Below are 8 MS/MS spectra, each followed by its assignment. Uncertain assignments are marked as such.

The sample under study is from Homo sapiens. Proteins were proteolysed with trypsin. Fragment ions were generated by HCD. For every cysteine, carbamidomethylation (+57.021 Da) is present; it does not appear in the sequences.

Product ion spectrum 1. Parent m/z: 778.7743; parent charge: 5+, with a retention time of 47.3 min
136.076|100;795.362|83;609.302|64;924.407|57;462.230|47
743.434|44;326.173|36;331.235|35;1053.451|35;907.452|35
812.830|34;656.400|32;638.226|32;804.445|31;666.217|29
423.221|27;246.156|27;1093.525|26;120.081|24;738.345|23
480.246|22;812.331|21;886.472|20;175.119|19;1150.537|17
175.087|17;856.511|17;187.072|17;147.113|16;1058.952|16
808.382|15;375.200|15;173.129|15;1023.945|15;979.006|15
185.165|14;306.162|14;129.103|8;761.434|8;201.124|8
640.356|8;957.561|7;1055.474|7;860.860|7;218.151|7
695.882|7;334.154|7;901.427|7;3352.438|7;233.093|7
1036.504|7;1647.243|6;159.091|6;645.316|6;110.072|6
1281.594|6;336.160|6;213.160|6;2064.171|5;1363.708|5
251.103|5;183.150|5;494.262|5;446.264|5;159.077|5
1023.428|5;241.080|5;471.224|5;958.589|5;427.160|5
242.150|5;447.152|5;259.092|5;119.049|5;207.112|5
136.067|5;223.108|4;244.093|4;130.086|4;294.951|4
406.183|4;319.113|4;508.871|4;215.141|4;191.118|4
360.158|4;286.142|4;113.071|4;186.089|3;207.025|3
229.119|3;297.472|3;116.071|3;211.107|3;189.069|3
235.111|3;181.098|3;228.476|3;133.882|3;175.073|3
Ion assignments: [(175.12, "y1"), (246.16, "y2"), (375.20, "y3"), (462.23, "y4"), (609.30, "y5"), (738.35, "y6"), (795.36, "y7"), (924.41, "y8"), (1053.45, "y9"), (223.11, "y4-NH3 2+"), (244.09, "internal GEG"), (286.14, "internal VGE"), (360.16, "internal DLM"), (447.15, "internal EGME"), (110.07, "imm(H)"), (120.08, "imm(F)"), (136.08, "imm(Y)"), (159.09, "imm(W)")]
Sequence: (+42.01)-LDHKFDLMYAKRAFVHWYVGEGMEEGEFSEAR (90%)
Monoisotopic mass: 3888.8029 Da

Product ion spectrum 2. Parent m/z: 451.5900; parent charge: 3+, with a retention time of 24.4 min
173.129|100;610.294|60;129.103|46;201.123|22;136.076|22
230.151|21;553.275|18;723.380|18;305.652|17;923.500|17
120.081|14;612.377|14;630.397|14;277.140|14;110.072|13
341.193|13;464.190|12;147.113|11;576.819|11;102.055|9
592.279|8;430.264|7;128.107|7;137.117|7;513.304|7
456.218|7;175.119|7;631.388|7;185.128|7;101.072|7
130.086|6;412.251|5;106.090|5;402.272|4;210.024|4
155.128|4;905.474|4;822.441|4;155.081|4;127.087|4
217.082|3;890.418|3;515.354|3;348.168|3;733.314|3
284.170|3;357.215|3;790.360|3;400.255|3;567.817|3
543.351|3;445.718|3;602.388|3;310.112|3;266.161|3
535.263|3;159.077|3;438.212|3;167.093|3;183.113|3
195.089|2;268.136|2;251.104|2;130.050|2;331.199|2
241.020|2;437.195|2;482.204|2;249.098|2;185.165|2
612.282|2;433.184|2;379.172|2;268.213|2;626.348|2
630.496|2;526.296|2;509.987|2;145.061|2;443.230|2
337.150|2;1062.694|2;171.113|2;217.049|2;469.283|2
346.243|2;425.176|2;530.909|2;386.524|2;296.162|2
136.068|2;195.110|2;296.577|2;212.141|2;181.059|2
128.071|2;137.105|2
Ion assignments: [(147.11, "y1"), (284.17, "y2"), (341.19, "y3"), (456.22, "y4"), (553.28, "y5"), (277.14, "y5 2+"), (610.29, "y6"), (305.65, "y6 2+"), (723.38, "y7"), (822.44, "y8"), (923.50, "y9"), (526.30, "y10 2+"), (576.82, "y11 2+"), (626.35, "y12 2+"), (201.12, "b2"), (430.26, "b4"), (266.16, "b5 2+"), (129.10, "y1-H2O"), (130.09, "y1-NH3"), (438.21, "y4-H2O"), (535.26, "y5-H2O"), (268.14, "y5-H2O 2+"), (592.28, "y6-H2O"), (905.47, "y9-H2O"), (567.82, "y11-H2O 2+"), (183.11, "b2-H2O"), (412.25, "b4-H2O"), (513.30, "b5-H2O"), (612.38, "b6-H2O"), (173.13, "a2"), (402.27, "a4"), (127.09, "internal GP-CO"), (155.08, "internal GP"), (167.09, "internal GH-CO"), (171.11, "internal IG"), (195.09, "internal GH"), (212.14, "internal TK-H2O"), (230.15, "internal TK"), (310.11, "internal DGH"), (331.20, "internal TKT"), (110.07, "imm(H)")]
Sequence: TVTKTVIGPDGHK (99%)
Monoisotopic mass: 1351.7460 Da

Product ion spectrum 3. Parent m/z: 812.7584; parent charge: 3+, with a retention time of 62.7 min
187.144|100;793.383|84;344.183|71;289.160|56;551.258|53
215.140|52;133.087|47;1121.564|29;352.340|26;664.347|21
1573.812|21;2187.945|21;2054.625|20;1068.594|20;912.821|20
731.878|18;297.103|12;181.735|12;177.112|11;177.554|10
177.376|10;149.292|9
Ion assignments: [(289.16, "y2"), (551.26, "y4"), (664.35, "y5"), (793.38, "y6"), (1121.56, "y9"), (215.14, "b2"), (344.18, "b3"), (187.14, "a2")]
Sequence: TIEIGAFNGLANLNTLELFDNR with an M+1 precursor (70%) or TIEIGAFN(+0.98)GLANLNTLELFDNR (15%) or other (15%)
Either deamidation, or the instrument picked a heavier isotope.

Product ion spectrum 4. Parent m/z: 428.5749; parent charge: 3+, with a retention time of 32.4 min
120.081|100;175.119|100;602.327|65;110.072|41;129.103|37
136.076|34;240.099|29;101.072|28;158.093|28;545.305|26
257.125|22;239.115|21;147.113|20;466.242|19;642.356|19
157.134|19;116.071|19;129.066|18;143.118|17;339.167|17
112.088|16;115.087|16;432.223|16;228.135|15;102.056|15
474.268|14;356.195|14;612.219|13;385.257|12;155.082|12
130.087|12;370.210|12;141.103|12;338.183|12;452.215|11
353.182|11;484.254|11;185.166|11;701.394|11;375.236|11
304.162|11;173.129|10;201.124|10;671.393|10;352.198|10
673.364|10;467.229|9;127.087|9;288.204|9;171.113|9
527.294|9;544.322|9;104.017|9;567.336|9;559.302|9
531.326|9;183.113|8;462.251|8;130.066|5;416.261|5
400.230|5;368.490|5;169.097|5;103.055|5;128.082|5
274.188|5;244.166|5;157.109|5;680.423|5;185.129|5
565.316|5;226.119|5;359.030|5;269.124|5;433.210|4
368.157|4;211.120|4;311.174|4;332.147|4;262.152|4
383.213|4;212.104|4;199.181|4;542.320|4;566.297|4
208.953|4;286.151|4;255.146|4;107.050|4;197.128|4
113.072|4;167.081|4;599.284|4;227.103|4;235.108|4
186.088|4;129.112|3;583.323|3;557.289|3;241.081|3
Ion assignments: [(175.12, "y1"), (304.16, "y2"), (432.22, "y3"), (545.31, "y4"), (602.33, "y5"), (701.39, "y6"), (257.13, "b2"), (356.20, "b3"), (484.25, "b4"), (583.32, "b5"), (157.11, "y1-H2O"), (158.09, "y1-NH3"), (286.15, "y2-H2O"), (527.29, "y4-H2O"), (239.12, "b2-H2O"), (240.10, "b2-NH3"), (338.18, "b3-H2O"), (339.17, "b3-NH3"), (466.24, "b4-H2O"), (467.23, "b4-NH3"), (565.32, "b5-H2O"), (566.30, "b5-NH3"), (101.07, "a1"), (642.36, "parent 2+"), (102.06, "imm(E)"), (112.09, "imm(R-NH3)")]
Sequence: QQVQVVGLQER (99%)
Monoisotopic mass: 1282.6993 Da

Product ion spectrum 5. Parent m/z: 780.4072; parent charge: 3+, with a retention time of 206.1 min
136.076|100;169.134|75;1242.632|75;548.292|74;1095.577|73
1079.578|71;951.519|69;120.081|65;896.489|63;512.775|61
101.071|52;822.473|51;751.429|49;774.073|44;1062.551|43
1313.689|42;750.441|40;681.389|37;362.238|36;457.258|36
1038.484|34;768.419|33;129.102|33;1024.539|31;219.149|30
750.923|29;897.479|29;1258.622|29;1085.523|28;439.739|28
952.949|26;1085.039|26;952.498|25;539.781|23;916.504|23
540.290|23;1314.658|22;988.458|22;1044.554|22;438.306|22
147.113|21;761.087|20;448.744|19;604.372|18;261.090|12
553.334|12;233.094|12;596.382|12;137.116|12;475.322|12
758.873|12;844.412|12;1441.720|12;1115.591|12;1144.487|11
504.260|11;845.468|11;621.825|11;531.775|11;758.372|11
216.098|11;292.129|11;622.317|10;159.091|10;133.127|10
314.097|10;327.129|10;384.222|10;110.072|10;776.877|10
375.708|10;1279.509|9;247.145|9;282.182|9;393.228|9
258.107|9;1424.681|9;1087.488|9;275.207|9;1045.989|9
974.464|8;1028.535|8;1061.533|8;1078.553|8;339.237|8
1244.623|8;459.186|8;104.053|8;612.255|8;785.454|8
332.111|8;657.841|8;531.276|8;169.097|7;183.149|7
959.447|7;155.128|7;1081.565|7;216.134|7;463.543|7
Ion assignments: [(147.11, "y1"), (275.21, "y2"), (362.24, "y3"), (475.32, "y4"), (604.37, "y5"), (751.43, "y6"), (822.47, "y7"), (951.52, "y8"), (1079.58, "y9"), (540.29, "y9 2+"), (1242.63, "y10"), (621.83, "y10 2+"), (1313.69, "y11"), (1441.72, "y12"), (1085.04, "y19 2+"), (129.10, "y1-H2O"), (1062.55, "y9-NH3"), (531.28, "y9-H2O 2+"), (531.78, "y9-NH3 2+"), (1424.68, "y12-NH3"), (776.88, "y13-NH3 2+"), (459.19, "internal DQSQ"), (101.07, "imm(Q)"), (120.08, "imm(F)"), (136.08, "imm(Y)")]
Sequence: (+42.01)-KGIVDQSQQAYQEAFEISKK (90%)
Monoisotopic mass: 2338.1805 Da

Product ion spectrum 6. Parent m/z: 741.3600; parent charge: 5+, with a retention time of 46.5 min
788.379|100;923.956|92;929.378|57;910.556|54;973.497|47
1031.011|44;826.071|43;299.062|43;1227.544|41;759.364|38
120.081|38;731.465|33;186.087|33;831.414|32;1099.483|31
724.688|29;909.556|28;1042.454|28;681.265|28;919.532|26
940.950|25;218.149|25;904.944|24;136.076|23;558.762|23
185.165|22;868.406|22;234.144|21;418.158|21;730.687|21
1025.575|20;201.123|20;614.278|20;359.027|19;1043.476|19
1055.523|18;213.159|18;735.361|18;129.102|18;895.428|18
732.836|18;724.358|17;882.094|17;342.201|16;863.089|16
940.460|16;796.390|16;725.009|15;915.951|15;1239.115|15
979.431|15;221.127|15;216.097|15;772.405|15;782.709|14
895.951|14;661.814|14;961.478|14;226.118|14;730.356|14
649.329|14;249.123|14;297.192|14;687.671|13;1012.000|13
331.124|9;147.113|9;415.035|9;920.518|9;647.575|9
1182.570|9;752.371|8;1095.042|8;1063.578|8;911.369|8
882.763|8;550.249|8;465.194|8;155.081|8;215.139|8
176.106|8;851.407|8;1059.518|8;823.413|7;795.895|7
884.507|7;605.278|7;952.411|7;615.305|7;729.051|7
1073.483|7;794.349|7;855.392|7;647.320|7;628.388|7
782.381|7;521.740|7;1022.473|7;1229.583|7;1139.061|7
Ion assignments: [(752.37, "y12 2+"), (795.90, "y13 2+"), (831.41, "y14 2+"), (923.96, "y16 2+"), (973.50, "y17 2+"), (649.33, "y17 3+"), (1031.01, "y18 2+"), (687.67, "y18 3+"), (1095.04, "y19 2+"), (730.36, "y19 3+"), (759.36, "y20 3+"), (788.38, "y21 3+"), (826.07, "y22 3+"), (249.12, "b2"), (929.38, "b8"), (465.19, "b8 2+"), (1042.45, "b9"), (521.74, "b9 2+"), (1099.48, "b10"), (550.25, "b10 2+"), (1227.54, "b11"), (614.28, "b11 2+"), (615.31, "y5-NH3"), (772.41, "y7-H2O"), (1022.47, "y18-NH3 2+"), (911.37, "b8-H2O"), (605.28, "b11-H2O 2+"), (661.81, "b12-H2O 2+"), (1229.58, "b23-NH3 2+"), (221.13, "a2"), (186.09, "internal GQ"), (201.12, "internal LS"), (216.10, "internal SQ"), (331.12, "internal SQD"), (418.16, "internal SSQD"), (681.27, "internal PHAEMD"), (120.08, "imm(F)"), (136.08, "imm(Y)"), (730.69, "y19 3+ 13C")]
Sequence: FTPHAEMDLGQLSSQDVGQASFKYFQSAEEAKR (90%)
Monoisotopic mass: 3701.7420 Da

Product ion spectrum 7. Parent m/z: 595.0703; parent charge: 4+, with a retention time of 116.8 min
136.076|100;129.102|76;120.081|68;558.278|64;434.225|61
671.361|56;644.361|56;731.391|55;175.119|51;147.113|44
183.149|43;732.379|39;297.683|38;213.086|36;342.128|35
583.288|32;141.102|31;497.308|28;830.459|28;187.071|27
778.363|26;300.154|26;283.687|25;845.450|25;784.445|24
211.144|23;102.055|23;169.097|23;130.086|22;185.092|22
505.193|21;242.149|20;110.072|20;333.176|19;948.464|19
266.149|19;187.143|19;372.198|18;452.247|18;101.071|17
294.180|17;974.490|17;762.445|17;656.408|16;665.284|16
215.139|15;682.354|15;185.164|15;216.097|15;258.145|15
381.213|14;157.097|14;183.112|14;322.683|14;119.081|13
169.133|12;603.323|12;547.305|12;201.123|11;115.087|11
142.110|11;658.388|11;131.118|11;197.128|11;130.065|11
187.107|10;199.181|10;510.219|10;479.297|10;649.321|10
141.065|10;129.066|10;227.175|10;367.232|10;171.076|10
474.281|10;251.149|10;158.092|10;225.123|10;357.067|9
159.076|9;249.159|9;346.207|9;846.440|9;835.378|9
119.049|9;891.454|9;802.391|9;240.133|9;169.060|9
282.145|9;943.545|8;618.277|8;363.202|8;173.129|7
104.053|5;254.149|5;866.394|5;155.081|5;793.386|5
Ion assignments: [(147.11, "y1"), (333.18, "y3"), (434.23, "y4"), (547.31, "y5"), (644.36, "y6"), (322.68, "y6 2+"), (731.39, "y7"), (830.46, "y8"), (943.55, "y9"), (159.08, "b2"), (497.31, "b5"), (249.16, "b5 2+"), (297.68, "b6 2+"), (346.21, "b7 2+"), (762.45, "b8"), (129.10, "y1-H2O"), (130.09, "y1-NH3"), (258.15, "y2-H2O"), (141.07, "b2-H2O"), (479.30, "b5-H2O"), (240.13, "internal APA"), (266.15, "internal PPA"), (342.13, "internal PDE"), (363.20, "internal PPAP"), (505.19, "internal PDEY"), (510.22, "internal PAPDE"), (618.28, "internal PDEYL"), (102.06, "imm(E)"), (136.08, "imm(Y)")]
Sequence: ASKPLPPAPAPDEYLVSPITGEK (99%)
Monoisotopic mass: 2376.2577 Da

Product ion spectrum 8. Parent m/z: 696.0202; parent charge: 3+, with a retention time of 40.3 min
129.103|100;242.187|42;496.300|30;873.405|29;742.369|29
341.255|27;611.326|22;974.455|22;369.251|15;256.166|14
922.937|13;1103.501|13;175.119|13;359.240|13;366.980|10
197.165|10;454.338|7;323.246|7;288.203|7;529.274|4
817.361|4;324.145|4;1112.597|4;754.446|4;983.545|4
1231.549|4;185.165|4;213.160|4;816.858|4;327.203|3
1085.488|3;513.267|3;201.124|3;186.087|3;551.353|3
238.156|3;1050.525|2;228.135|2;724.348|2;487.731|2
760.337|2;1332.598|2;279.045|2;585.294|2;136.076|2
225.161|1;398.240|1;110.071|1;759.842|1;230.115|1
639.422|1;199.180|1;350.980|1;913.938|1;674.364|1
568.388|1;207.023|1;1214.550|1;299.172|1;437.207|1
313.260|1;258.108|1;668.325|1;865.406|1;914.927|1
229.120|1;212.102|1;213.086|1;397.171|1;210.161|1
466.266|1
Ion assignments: [(175.12, "y1"), (288.20, "y2"), (359.24, "y3"), (496.30, "y4"), (611.33, "y5"), (742.37, "y6"), (873.41, "y7"), (437.21, "y7 2+"), (974.46, "y8"), (487.73, "y8 2+"), (1103.50, "y9"), (1231.55, "y10"), (1332.60, "y11"), (759.84, "y13 2+"), (816.86, "y14 2+"), (922.94, "y16 2+"), (242.19, "b2"), (341.26, "b3"), (454.34, "b4"), (568.39, "b5"), (639.42, "b6"), (754.45, "b7"), (983.55, "b9"), (1112.60, "b10"), (724.35, "y6-H2O"), (1085.49, "y9-H2O"), (913.94, "y16-H2O 2+"), (225.16, "b2-NH3"), (323.25, "b3-H2O"), (551.35, "b5-NH3"), (313.26, "a3"), (185.17, "internal VL-CO"), (186.09, "internal NA"), (212.10, "internal TQ-H2O"), (213.16, "internal VL"), (228.14, "internal LN"), (230.12, "internal TQ"), (258.11, "internal QE"), (299.17, "internal LNA"), (327.20, "internal VLN"), (398.24, "internal VLNA"), (110.07, "imm(H)"), (760.34, "y13 2+ 13C"), (817.36, "y14 2+ 13C")]
Sequence: IKVLNADTQETMMDHALR (99%)
Monoisotopic mass: 2085.0347 Da